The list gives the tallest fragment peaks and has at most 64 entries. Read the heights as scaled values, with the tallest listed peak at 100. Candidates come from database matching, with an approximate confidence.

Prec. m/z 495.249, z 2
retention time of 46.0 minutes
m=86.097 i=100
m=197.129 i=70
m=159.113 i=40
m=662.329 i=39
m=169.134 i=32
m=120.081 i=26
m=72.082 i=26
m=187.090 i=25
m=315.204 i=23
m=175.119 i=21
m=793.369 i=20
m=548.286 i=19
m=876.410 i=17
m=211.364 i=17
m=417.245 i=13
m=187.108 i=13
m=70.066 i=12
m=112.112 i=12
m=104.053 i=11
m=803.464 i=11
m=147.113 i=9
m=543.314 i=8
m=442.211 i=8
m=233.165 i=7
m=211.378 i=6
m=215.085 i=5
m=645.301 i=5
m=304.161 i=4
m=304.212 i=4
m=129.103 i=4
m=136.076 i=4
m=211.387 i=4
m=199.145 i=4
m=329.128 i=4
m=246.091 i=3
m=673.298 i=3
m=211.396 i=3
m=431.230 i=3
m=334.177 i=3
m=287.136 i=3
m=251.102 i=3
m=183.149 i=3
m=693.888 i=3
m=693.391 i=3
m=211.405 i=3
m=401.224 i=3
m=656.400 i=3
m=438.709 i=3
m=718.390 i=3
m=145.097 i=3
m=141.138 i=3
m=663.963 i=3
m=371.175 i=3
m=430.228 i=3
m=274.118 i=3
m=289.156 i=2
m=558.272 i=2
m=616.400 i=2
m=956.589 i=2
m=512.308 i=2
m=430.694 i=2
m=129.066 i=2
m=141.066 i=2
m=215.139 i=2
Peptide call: unidentified
Neutral mass: 988.483 Da

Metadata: The sample comes from Synechocystis sp. PCC 6803 substr. GT-I. Sample details: strain: PCC 6803 substrain GT-I; material: cells; medium: BG-11; setting: turbidostat photobioreactor, artificial day-night light regime, 7% CO2. The proteins were cleaved with trypsin. Instrument used: Q Exactive HF. Fragmentation used: HCD.